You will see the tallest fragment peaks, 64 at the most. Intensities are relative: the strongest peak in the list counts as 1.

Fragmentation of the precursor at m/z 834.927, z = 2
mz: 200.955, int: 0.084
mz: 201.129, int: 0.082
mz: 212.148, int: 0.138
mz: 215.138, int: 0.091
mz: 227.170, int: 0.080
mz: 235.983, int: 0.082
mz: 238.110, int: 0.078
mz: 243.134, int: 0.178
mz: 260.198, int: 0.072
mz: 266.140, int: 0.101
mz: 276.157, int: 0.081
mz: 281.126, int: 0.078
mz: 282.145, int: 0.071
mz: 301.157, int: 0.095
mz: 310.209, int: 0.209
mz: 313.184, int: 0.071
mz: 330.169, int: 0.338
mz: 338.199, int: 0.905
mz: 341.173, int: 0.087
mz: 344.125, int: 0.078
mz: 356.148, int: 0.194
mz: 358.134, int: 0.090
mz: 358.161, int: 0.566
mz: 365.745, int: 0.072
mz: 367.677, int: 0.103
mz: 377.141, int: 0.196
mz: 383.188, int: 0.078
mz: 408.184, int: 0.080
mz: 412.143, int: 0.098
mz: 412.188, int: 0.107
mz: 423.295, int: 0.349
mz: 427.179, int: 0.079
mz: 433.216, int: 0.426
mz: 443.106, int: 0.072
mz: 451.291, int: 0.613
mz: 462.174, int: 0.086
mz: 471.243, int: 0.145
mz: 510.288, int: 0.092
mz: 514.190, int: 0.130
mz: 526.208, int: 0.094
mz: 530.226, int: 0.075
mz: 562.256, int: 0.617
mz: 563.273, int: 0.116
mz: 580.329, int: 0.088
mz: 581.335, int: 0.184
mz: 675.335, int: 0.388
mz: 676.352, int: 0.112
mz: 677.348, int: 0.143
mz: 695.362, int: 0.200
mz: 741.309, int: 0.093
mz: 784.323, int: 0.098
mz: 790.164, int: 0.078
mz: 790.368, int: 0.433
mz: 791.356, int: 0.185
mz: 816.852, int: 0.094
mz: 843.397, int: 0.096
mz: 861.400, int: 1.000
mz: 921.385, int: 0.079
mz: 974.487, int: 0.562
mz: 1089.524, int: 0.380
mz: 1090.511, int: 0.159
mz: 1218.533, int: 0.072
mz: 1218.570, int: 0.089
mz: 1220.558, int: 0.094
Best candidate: [Gln->pyro-Glu]-QILLEDLADIEGNSR
Confidence: confident, 99%
Mods: cyclisation to pyroglutamate on the N-terminus; Molecular formula: C71H117N19O27; Bonds covered: 8 of 14; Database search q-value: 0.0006; Protein's organism: Saccharomyces cerevisiae
Fragment assignments:
215.14: int(LE-CO)
243.13: int(LE)
310.21: a3
358.16: int(LED)
423.30: a4
433.22: y4
451.29: b4
471.24: int(LLED)
562.26: y5
580.33: b5
675.34: y6
677.35: b6-H2O
695.36: b6
790.37: y7
843.40: y8-H2O
861.40: y8
974.49: y9
1089.52: y10
1218.57: y11

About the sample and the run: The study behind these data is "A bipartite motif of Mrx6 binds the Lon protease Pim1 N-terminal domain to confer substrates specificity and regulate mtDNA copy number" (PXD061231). Source species: Saccharomyces cerevisiae. Recorded for this sample: material: mitochondria. Protein cleavage by trypsin. Spectra were acquired on impact II. These are deconvoluted peaks, so an ion of higher charge, the precursor included, can appear at its 1+ m/z.